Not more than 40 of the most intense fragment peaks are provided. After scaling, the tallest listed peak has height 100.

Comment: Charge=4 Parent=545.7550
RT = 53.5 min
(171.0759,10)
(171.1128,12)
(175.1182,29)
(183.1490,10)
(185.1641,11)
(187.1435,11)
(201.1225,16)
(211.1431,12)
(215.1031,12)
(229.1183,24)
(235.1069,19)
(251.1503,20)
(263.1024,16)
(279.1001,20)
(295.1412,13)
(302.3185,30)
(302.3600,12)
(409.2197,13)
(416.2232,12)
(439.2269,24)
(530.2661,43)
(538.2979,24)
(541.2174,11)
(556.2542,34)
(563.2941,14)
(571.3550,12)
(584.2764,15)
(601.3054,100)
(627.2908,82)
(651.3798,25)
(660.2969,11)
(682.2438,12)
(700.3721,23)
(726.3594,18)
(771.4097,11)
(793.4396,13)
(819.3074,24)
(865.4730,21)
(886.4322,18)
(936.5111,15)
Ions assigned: y_2 at 279.10, y_6 at 819.31, b_2 at 251.15, b_4 at 409.22, b_5 at 556.25, b_6 at 627.29, b_7 at 726.36, b_6-CH4SO at 563.29, internal HDC(+57.02)K at 541.22
Assignment: LHSAM(+15.99)AVLDFFLHDC(+57.02)KME (prob. 0.90)
PTMs: oxidation on M5 and carbamidomethylation on C15 | Chemical formula: C96H146N24O28S3 | Protein match: ornithine carbamoyltransferase (QR46_4600, A0A132NMX2) | Protein positions: 328-345 | Species: Giardia duodenalis | Stretches of unproven order: L1-H2, S3-A4, L8-L12, H13-K16, M17-E18
Likely interfering peptide: NPVQVLVDAVANSGPR [z=3] - y_1 at 175.12, y_4 at 416.22, b_4 at 439.23, y_5 at 530.27, b_5 at 538.30, y_6 at 601.31, b_6 at 651.38, y_7 at 700.37, y_8 at 771.41, b_8 at 865.47, y_9 at 886.43, b_9 at 936.51

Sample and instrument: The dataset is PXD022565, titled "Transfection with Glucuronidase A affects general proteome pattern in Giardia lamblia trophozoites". The origin of the sample is Giardia duodenalis assemblage B. Conditions of this sample: strain: WBC6; material: trophozoites; genotype: wild type (untransfected); medium: modified TYI-S-33. The proteins were cleaved with trypsin. Fragmentation: HCD; instrument: Q Exactive HF.